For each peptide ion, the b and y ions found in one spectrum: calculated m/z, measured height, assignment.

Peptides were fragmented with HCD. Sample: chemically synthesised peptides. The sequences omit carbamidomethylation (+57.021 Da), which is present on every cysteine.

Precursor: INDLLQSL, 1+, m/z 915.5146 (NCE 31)
132.102 = 5 y1 / 228.134 = 6 b2 / 343.161 = 100 b3 / 347.193 = 7 y3 / 456.245 = 43 b4 / 569.329 = 7 b5 / 697.388 = 2 b6

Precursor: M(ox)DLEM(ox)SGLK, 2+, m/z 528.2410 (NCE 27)
147.113 = 19 y1 / 260.197 = 4 y2 / 263.070 = 55 b2 / 317.218 = 8 y3 / 376.154 = 35 b3 / 397.210 = 10 y7^2+ / 404.250 = 21 y4 / 454.723 = 3 y8^2+
505.196 = 5 b4 / 551.286 = 35 y5 / 652.232 = 3 b5 / 680.328 = 100 y6 / 793.412 = 72 y7 / 796.285 = 2 b7 / 908.439 = 37 y8

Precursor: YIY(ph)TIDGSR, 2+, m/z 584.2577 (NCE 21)
175.119 = 2 y1 / 277.155 = 40 b2 / 319.172 = 15 y3 / 434.199 = 11 y4 / 502.726 = 20 y8^2+ / 520.184 = 17 b3 / 547.283 = 7 y5 / 621.232 = 7 b4
648.331 = 18 y6 / 734.316 = 2 b5 / 849.343 = 7 b6 / 891.361 = 100 y7 / 1004.445 = 5 y8